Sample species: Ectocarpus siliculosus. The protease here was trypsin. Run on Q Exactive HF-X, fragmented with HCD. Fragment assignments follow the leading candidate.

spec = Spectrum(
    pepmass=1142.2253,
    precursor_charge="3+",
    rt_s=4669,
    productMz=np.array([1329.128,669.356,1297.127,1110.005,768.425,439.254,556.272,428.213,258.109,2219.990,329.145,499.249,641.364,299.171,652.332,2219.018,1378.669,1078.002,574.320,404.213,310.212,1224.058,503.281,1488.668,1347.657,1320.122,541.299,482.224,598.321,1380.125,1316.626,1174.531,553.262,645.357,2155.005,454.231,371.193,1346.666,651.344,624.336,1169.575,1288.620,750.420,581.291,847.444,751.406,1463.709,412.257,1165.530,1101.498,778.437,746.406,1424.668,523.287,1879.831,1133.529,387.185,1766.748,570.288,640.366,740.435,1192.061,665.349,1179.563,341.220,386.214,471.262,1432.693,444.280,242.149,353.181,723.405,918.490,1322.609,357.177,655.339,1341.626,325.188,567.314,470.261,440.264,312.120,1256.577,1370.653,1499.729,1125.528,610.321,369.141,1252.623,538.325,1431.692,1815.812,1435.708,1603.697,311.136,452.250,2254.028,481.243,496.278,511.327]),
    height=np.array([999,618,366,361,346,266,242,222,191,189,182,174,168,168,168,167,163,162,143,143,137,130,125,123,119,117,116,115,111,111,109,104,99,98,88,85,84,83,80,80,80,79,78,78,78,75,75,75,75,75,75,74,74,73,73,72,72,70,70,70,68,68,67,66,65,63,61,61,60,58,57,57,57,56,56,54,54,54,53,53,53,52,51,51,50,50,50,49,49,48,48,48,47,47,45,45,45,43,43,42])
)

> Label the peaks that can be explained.
y24²⁺ 1329.13
b7 669.36
y24-CH4SO²⁺ 1297.13
y20²⁺ 1110.01
b8 768.43
int PIVE 439.25
b6 556.27
b4 428.21
int QE 258.11
int QEA 329.15
b5 499.25
a7 641.36
b3 299.17
b7-NH3 652.33
y20 2219.02
y25²⁺ 1378.67
y20-CH4SO²⁺ 1078.00
y5 574.32
y3 404.21
int LVP 310.21
y22²⁺ 1224.06
y4 503.28
y14 1488.67
y24-H2O²⁺ 1320.12
b5-NH3 482.22
y12 1316.63
y21²⁺ 1174.53
y6 645.36
y20-CH4SO 2155.01
int EAGL 371.19
y25-CH4SO²⁺ 1346.67
b7-H2O 651.34
b8-H2O 750.42
y11-H2O²⁺ 581.29
y8 847.44
b8-NH3 751.41
y27²⁺ 1463.71
y21-H2O²⁺ 1165.53
y20-NH3²⁺ 1101.50
y7 746.41
y14-CH4SO 1424.67
y17 1879.83
y3-NH3 387.19
y16 1766.75
a8 740.44
y22-CH4SO²⁺ 1192.06
int PIVEPE 665.35
y11 1179.56
int AGLV 341.22
int AGL 242.15
y9 918.49
int VQE 357.18
y12-CH4SO 1252.62
y17-CH4SO 1815.81
y15 1603.70
int QEA-H2O 311.14
b5-H2O 481.24

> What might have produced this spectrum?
{"AVQEAGLVPIVEPEILM[Dioxidation]DGDHNM[Oxidation]ATTAAVQEK": "good"}

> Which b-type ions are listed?
b3, b4, b5, b6, b7 and b8.

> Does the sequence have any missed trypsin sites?
Count: 0.

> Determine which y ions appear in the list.
y3, y4, y5, y6, y7, y8, y9, y11, y12, y14, y15, y16, y17, y20, y21, y22, y24, y25 and y27.

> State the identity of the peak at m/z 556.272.
The ion b6 accounts for m/z 556.272: the first 6 residues (AVQEAG), charge 1+.